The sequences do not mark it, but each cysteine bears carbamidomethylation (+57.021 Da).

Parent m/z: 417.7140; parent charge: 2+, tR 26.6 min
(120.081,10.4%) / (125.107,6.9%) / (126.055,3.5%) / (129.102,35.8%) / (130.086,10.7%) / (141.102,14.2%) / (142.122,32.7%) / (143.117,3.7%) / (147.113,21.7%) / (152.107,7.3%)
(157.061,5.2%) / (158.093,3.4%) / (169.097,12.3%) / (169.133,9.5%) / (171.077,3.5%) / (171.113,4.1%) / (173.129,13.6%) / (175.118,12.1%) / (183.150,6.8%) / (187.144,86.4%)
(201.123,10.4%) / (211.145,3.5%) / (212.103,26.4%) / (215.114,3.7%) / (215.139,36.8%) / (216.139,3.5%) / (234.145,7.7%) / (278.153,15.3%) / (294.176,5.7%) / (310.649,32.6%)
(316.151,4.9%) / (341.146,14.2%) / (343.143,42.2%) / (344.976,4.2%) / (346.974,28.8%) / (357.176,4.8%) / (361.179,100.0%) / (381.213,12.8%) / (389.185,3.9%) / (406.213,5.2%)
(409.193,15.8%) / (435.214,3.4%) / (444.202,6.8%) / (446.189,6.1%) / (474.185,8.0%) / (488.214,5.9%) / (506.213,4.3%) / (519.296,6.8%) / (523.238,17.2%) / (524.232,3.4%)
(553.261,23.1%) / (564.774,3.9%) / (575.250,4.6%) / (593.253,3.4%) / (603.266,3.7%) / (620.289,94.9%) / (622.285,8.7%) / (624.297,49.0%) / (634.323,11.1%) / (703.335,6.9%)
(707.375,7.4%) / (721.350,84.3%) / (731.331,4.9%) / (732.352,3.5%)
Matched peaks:
  620.289 y5
  187.144 a2
  343.143 internal PNM
  215.139 b2
  129.102 y1-H2O
  310.649 y5²⁺
  212.103 internal PN
  147.113 y1
  523.238 y4
  409.193 y3
  278.153 y2
  130.086 y1-NH3
  474.185 internal PNMM
  506.213 y4-NH3
  603.266 y5-NH3
First choice: ITPNMMK
Confidence: 99%
Alternatives: none
Chemical formula: C35H63N9O10S2 | Monoisotopic mass: 833.4139 Da | Cleavages seen: 5 of 6 | Protein match: Ig-like domain-containing protein (LOC127363025, A0A8C4GG68) | Order taken from the database: I1-T2
Further peaks fit a co-eluting peptide: IPAGDFSK, 2+, precursor 417.72. Ions: b2 211.145, y2 234.145, y3 381.213, y5 553.261, y6 624.297, y7 721.350

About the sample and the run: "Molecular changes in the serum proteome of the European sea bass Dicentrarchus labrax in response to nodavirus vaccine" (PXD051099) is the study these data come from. This one is from Dicentrarchus labrax. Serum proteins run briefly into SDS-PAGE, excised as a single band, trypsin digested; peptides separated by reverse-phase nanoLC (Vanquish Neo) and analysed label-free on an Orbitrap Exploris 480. Cleavage enzyme: trypsin. Spectrometer: Orbitrap Exploris 480.